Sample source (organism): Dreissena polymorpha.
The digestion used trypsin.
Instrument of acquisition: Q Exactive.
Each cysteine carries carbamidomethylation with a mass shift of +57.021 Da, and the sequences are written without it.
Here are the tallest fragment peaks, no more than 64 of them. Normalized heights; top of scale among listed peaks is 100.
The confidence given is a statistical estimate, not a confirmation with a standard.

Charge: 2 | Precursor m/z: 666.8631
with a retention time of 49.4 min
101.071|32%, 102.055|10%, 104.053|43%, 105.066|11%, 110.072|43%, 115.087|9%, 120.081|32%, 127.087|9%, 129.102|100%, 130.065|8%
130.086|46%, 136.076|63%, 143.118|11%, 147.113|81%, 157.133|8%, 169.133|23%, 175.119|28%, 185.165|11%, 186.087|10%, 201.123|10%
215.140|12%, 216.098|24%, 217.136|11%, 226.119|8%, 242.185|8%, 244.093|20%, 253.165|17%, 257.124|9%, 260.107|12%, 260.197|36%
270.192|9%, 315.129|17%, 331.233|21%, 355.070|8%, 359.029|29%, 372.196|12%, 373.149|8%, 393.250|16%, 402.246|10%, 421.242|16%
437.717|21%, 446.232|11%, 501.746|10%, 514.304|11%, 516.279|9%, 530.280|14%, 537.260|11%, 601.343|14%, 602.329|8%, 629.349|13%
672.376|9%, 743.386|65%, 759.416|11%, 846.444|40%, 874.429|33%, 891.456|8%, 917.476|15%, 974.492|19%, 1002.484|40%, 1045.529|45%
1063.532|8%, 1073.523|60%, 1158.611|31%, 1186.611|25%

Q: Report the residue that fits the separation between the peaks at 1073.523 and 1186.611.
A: The two peaks differ by 113.088; this matches leucine or isoleucine (L/I), residue mass 113.084.

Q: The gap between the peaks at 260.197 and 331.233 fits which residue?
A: gap=71.036; residue=alanine (A); residue mass=71.037

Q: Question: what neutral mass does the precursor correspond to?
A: The expression (m/z − 1.00728) × 2 evaluates to 1331.712 Da.

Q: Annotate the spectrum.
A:
147.113,y1 +K
260.197,y2 +L
331.233,y3 +A
1063.532,y9
270.192,b2 +LR
530.280,b4 +ME
629.349,b5 +V
743.386,b6 +N
372.196,b6(2+)
874.429,b7 +M
437.717,b7(2+)
1002.484,b8 +Q
501.746,b8(2+)
1073.523,b9 +A
537.260,b9(2+)
1186.611,b10 +L
129.102,y1-18
130.086,y1-17
242.185,y2-18
1045.529,y9-18
253.165,b2-17
974.492,a8
1158.611,a10
260.107,int. MQ
101.071,Q immonium
102.055,E immonium
104.053,M immonium

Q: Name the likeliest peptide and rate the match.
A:
1. LRMEVNMQALK (confidence 99%)
Further peaks fit a co-eluting peptide: NEAVQQGVANAASSAAQGAVR [z=3] - y1 175.119, b2 244.093, b3 315.129, y4 402.246, y6 601.343, y7 672.376, y9 846.444, y10 917.476